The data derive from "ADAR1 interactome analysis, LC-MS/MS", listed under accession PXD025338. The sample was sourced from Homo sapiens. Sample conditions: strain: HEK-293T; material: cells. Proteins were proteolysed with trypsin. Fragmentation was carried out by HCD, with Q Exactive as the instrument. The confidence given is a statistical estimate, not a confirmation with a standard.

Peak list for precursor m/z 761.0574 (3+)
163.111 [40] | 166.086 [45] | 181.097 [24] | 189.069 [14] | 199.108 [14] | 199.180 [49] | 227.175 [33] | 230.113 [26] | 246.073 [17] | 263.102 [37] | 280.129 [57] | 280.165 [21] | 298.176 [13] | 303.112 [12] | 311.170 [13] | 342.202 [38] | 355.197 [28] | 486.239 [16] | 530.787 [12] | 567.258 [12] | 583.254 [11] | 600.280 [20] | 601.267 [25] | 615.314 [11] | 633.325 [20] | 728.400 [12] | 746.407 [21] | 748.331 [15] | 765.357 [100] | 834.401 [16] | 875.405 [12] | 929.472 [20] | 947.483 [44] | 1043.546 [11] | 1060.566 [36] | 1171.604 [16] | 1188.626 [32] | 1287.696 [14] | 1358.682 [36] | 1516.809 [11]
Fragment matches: 166.09 (y1); 280.13 (y2); 567.26 (y5); 765.36 (y7); 227.18 (b2); 342.20 (b3); 633.33 (b6); 746.41 (b7); 947.48 (b9); 1060.57 (b10); 1188.63 (b11); 1287.70 (b12); 1516.81 (b14); 263.10 (y2-NH3); 748.33 (y7-NH3); 875.41 (y8-H2O); 615.31 (b6-H2O); 728.40 (b7-H2O); 929.47 (b9-H2O); 1043.55 (b10-NH3); 1171.60 (b11-NH3); 199.18 (a2); 181.10 (internal-PT-H2O); 189.07 (internal-GM); 199.11 (internal-PT); 230.11 (internal-TQ); 280.17 (internal-PTV-H2O); 298.18 (internal-PTV); 303.11 (internal-GMN); 355.20 (internal-PTVG); 486.24 (internal-PTVGM); 600.28 (internal-PTVGMN)
Ranking:
#1 LLDFGSLSNLQVTQPTVGMNF (confident, 99%)
Calculated monoisotopic mass: 2280.1460 Da; Precursor mass error: +1.9 ppm; Share of listed intensity explained: 83%; Bond coverage: 12 of 20; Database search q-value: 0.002; Source protein: Small ribosomal subunit protein eS17 (RPS17, P08708); Protein positions: 108-128; Species: Homo sapiens; Specificity: one end was not made by the enzyme